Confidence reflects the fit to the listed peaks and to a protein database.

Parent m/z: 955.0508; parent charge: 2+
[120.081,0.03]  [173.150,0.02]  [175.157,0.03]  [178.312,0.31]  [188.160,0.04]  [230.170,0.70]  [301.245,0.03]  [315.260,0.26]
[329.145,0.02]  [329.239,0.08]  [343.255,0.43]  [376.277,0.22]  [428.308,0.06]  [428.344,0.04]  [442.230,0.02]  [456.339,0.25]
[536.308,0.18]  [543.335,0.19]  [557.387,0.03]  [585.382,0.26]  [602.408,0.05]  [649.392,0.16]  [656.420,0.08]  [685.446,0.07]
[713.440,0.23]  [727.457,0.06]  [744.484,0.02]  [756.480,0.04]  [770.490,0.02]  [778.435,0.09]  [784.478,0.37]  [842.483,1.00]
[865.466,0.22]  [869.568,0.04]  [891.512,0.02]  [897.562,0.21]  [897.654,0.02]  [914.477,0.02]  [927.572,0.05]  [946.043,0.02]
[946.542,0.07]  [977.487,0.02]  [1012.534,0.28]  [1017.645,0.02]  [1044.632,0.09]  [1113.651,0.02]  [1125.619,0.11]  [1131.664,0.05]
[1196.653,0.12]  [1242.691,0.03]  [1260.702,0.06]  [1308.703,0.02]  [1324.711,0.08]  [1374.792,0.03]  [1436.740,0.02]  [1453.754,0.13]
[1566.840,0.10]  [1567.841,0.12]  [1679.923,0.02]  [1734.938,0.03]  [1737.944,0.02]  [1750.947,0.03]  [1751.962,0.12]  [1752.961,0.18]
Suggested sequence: (+229.16)-IIEQAIFSELC(+57.02)K(+229.16) - 99%
Formula: C81[13C]8H147N17[15N]2O24S; Precursor error: +3.9 ppm; Share of listed intensity explained: 67%; Neutral mass: 1908.087 Da; Residues the ladder does not order: none
Fragment annotation:
[120.081,0.03](imm(F))  [173.150,0.02](unknown)  [175.157,0.03](unknown)  [178.312,0.31](unknown)  [188.160,0.04](unknown)  [230.170,0.70](whole tag)  [301.245,0.03](unknown)  [315.260,0.26](a1)
[329.145,0.02](int. EQA)  [329.239,0.08](unknown)  [343.255,0.43](b1)  [376.277,0.22](y1)  [428.308,0.06](unknown)  [428.344,0.04](a2)  [442.230,0.02](int. IEQA)  [456.339,0.25](b2)
[536.308,0.18](y2)  [543.335,0.19](unknown)  [557.387,0.03](a3)  [585.382,0.26](b3)  [602.408,0.05](unknown)  [649.392,0.16](y3)  [656.420,0.08](unknown)  [685.446,0.07](a4)
[713.440,0.23](b4)  [727.457,0.06](unknown)  [744.484,0.02](unknown)  [756.480,0.04](a5)  [770.490,0.02](unknown)  [778.435,0.09](y4)  [784.478,0.37](b5)  [842.483,1.00](unknown)
[865.466,0.22](y5)  [869.568,0.04](a6)  [891.512,0.02](unknown)  [897.562,0.21](b6)  [897.654,0.02](unknown)  [914.477,0.02](unknown)  [927.572,0.05](unknown)  [946.043,0.02](prec-H2O++)
[946.542,0.07](prec-NH3++)  [977.487,0.02](unknown)  [1012.534,0.28](y6)  [1017.645,0.02](unknown)  [1044.632,0.09](b7)  [1113.651,0.02](b8-H2O)  [1125.619,0.11](y7)  [1131.664,0.05](b8)
[1196.653,0.12](y8)  [1242.691,0.03](b9-H2O)  [1260.702,0.06](b9)  [1308.703,0.02](unknown)  [1324.711,0.08](y9)  [1374.792,0.03](unknown)  [1436.740,0.02](y10-NH3)  [1453.754,0.13](y10)
[1566.840,0.10](y11)  [1567.841,0.12](y11 M+1)  [1679.923,0.02](unknown)  [1734.938,0.03](unknown)  [1737.944,0.02](unknown)  [1750.947,0.03](unknown)  [1751.962,0.12](unknown)  [1752.961,0.18](unknown)

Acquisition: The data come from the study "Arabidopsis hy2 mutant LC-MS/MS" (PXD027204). The sample is from Arabidopsis thaliana. Experimental condition: strain: Col-4; material: seedlings; genotype: wild type; medium: half-strength Murashige and Skoog, 1% sucrose, agar; fraction: 5. Proteolysis: trypsin. Setup: Orbitrap Fusion Lumos, HCD.